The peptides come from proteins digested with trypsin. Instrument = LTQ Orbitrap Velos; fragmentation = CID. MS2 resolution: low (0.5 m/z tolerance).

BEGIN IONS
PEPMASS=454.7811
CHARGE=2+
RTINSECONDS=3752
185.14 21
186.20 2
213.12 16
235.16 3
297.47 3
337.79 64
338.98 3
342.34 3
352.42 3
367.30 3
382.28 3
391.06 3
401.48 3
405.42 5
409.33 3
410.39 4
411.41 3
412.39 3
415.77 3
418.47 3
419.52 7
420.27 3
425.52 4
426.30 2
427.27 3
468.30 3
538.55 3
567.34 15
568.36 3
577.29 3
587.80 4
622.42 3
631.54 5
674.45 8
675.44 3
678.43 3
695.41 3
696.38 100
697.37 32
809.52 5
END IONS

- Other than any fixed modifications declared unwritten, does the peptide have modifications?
  Yes. Modification entry: a heavy SILAC label on K8.

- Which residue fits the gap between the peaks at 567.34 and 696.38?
  Observed difference: 129.04. Matching residue: glutamate (E). Residue mass: 129.04.

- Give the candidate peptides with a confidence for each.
  VIEVELAK[+8.0142], 99%

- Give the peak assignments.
  468.30 y4 | 567.34 y5 | 696.38 y6 | 809.52 y7 | 213.12 b2 | 342.34 b3 | 678.43 y6-H2O | 185.14 a2 | 568.36 y5 isotope | 697.37 y6 isotope

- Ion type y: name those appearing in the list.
  y4, y5, y6 and y7.

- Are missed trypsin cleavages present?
  Missed cleavages: none.

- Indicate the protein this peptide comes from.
  Microtubule-actin cross-linking factor 1, isoforms 6/7 (MACF1, O94854), residues 2385 to 2392.